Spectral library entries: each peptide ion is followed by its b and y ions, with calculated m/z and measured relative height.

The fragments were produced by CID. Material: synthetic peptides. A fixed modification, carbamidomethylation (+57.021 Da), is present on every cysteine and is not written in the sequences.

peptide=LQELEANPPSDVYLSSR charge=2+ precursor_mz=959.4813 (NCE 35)
349.183 / 2 (y3)
371.193 / 2 (b3)
462.267 / 2 (y4)
484.277 / 2 (b4)
512.259 / 1 (y9++)
560.785 / 1 (y10++)
613.319 / 3 (b5)
625.330 / 6 (y5)
653.325 / 1 (y12++)
684.356 / 5 (b6)
717.847 / 1 (y13++)
724.399 / 2 (y6)
774.389 / 1 (y14++)
798.399 / 17 (b7)
839.426 / 2 (y7)
895.452 / 3 (b8)
902.939 / 1 (y16++)
926.458 / 1 (y8)
992.505 / 1 (b9)
1023.511 / 7 (y9)
1079.537 / 1 (b10)
1120.563 / 100 (y10)
1194.564 / 1 (b11)
1234.606 / 16 (y11)
1293.632 / 2 (b12)
1305.643 / 8 (y12)
1434.686 / 3 (y13)
1456.695 / 1 (b13)
1547.770 / 1 (y14)
1569.780 / 2 (b14)
1656.812 / 1 (b15)
1676.813 / 1 (y15)
1743.844 / 1 (b16)

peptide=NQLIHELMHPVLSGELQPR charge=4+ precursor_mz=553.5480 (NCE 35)
175.119 / 2 (y1)
200.619 / 1 (y3++)
243.109 / 3 (b2)
257.161 / 8 (y4++)
272.172 / 28 (y2)
321.682 / 2 (y5++)
350.193 / 3 (y6++)
356.193 / 1 (b3)
368.193 / 1 (b6++)
372.859 / 1 (b9+++)
393.709 / 4 (y7++)
400.230 / 29 (y3)
405.210 / 1 (b10+++)
411.563 / 1 (y11+++)
438.233 / 7 (b11+++)
450.251 / 3 (y8++)
455.243 / 3 (y12+++)
469.277 / 2 (b4)
475.927 / 7 (b12+++)
490.255 / 2 (b8++)
492.938 / 1 (y13+++)
499.785 / 2 (y9++)
504.938 / 5 (b13+++)
513.314 / 20 (y4)
523.945 / 3 (b14+++)
535.952 / 17 (y14+++)
548.311 / 1 (y10++)
558.785 / 1 (b9++)
566.959 / 10 (b15+++)
581.638 / 3 (y15+++)
604.654 / 27 (b16+++)
606.336 / 1 (b5)
607.311 / 1 (b10++)
619.333 / 4 (y16+++)
642.357 / 5 (y5)
647.340 / 10 (b17+++)
656.845 / 6 (b11++)
657.028 / 18 (y17+++)
679.691 / 2 (b18+++)
682.361 / 3 (y12++)
699.714 / 24 (y18+++)
713.387 / 20 (b12++)
735.378 / 1 (b6)
738.903 / 3 (y13++)
756.903 / 16 (b13++)
785.414 / 15 (b14++)
786.410 / 6 (y7)
803.424 / 1 (y14++)
848.462 / 1 (b7)
849.935 / 100 (b15++)
871.954 / 1 (y15++)
899.495 / 2 (y8)
906.477 / 10 (b16++)
970.507 / 1 (b17++)
979.503 / 1 (b8)
985.038 / 1 (y17++)
998.563 / 1 (y9)
1116.562 / 1 (b9)
1425.767 / 1 (b12)

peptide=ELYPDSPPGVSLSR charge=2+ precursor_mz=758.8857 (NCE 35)
243.134 / 5 (b2)
262.151 / 1 (y2)
358.208 / 1 (y7++)
375.235 / 1 (y3)
406.197 / 12 (b3)
406.735 / 5 (y8++)
450.251 / 2 (y9++)
462.267 / 16 (y4)
503.250 / 1 (b4)
507.764 / 1 (y10++)
556.291 / 87 (y11++)
561.336 / 1 (y5)
618.277 / 3 (b5)
618.357 / 3 (y6)
637.822 / 43 (y12++)
694.364 / 1 (y13++)
705.309 / 11 (b6)
715.410 / 8 (y7)
802.362 / 1 (b7)
812.462 / 48 (y8)
899.415 / 14 (b8)
899.495 / 14 (y9)
956.436 / 1 (b9)
1014.521 / 4 (y10)
1055.504 / 7 (b10)
1111.574 / 100 (y11)
1142.536 / 1 (b11)
1255.620 / 2 (b12)
1274.638 / 2 (y12)
1342.652 / 1 (b13)
1387.722 / 2 (y13)

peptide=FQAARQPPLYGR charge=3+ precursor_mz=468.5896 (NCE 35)
175.119 / 1 (y1)
198.106 / 1 (y3++)
232.140 / 1 (y2)
254.648 / 1 (y4++)
276.134 / 36 (b2)
287.658 / 1 (b5++)
303.174 / 1 (y5++)
347.171 / 5 (b3)
351.688 / 36 (b6++)
351.700 / 36 (y6++)
395.204 / 4 (y3)
400.214 / 8 (b7++)
415.730 / 1 (y7++)
418.208 / 1 (b4)
448.741 / 3 (b8++)
493.780 / 2 (y8++)
505.283 / 2 (b9++)
508.288 / 2 (y4)
529.299 / 10 (y9++)
564.817 / 100 (y10++)
574.310 / 1 (b5)
586.814 / 1 (b10++)
605.341 / 14 (y5)
615.325 / 1 (b11++)
628.847 / 4 (y11++)
702.368 / 15 (b6)
702.393 / 15 (y6)
799.421 / 1 (b7)
830.452 / 1 (y7)

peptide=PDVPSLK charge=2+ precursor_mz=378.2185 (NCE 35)
147.113 / 15 (y1)
213.087 / 82 (b2)
222.644 / 1 (y4++)
260.197 / 6 (y2)
272.179 / 1 (y5++)
312.155 / 45 (b3)
347.229 / 5 (y3)
409.208 / 2 (b4)
444.282 / 100 (y4)
496.240 / 5 (b5)
543.350 / 100 (y5)
609.324 / 11 (b6)
658.377 / 87 (y6)

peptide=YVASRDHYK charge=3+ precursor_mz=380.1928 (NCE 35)
147.113 / 1 (y1)
224.121 / 1 (y3++)
263.139 / 9 (b2)
281.635 / 1 (y4++)
289.158 / 1 (b5++)
310.176 / 1 (y2)
346.672 / 1 (b6++)
359.685 / 1 (y5++)
403.201 / 2 (y6++)
415.201 / 1 (b7++)
421.208 / 1 (b4)
438.720 / 100 (y7++)
447.235 / 2 (y3)
488.254 / 15 (y8++)
496.733 / 2 (b8++)
562.262 / 1 (y4)
577.309 / 1 (b5)
692.336 / 1 (b6)
718.363 / 1 (y5)
805.395 / 1 (y6)
829.395 / 1 (b7)
876.432 / 1 (y7)

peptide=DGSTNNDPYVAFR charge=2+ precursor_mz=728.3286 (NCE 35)
260.088 / 1 (b3)
322.187 / 23 (y2)
361.135 / 1 (b4)
393.224 / 82 (y3)
434.222 / 1 (y7++)
475.178 / 4 (b5)
491.243 / 1 (y8++)
492.293 / 20 (y4)
548.265 / 2 (y9++)
589.221 / 10 (b6)
598.788 / 23 (y10++)
642.304 / 13 (y11++)
655.356 / 5 (y5)
670.815 / 6 (y12++)
704.248 / 35 (b7)
752.409 / 100 (y6)
801.301 / 1 (b8)
867.436 / 39 (y7)
964.364 / 6 (b9)
981.479 / 25 (y8)
1063.433 / 35 (b10)
1095.522 / 19 (y9)
1134.470 / 13 (b11)
1196.569 / 4 (y10)
1281.538 / 13 (b12)
1283.601 / 1 (y11)